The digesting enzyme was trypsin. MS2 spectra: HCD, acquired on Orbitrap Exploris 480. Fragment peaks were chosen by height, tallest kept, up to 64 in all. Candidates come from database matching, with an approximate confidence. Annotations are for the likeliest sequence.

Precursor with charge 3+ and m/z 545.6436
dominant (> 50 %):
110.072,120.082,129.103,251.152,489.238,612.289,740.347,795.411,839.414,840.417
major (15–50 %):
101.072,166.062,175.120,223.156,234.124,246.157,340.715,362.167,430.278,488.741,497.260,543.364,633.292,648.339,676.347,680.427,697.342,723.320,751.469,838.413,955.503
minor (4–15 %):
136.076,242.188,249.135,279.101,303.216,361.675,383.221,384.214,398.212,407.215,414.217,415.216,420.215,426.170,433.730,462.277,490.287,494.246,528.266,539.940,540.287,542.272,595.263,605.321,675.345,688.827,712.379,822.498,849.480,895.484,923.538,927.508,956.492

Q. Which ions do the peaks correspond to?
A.
ion	m/z
immonium Q	101.072
immonium H	110.072
y1	175.120
y2	246.157
y6²⁺	340.715
b8-H2O²⁺	398.212
b8²⁺	407.215
y4	430.278
b9-H2O²⁺	433.730
y9²⁺	462.277
b5	542.272
y5	543.364
y6	680.427
b7	712.379
y7	751.469
b8-H2O	795.411
y8	822.498
y9	923.538
a10	927.508
b10	955.503

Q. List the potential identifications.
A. RQGAEAVTAAHLALAR 99%
Apparently also in the isolation window: AGLKYDFVQDNHAR (3+, m/z 545.28): y4 497.260, y5 612.289, b6 648.339, y6 740.347, y7 839.414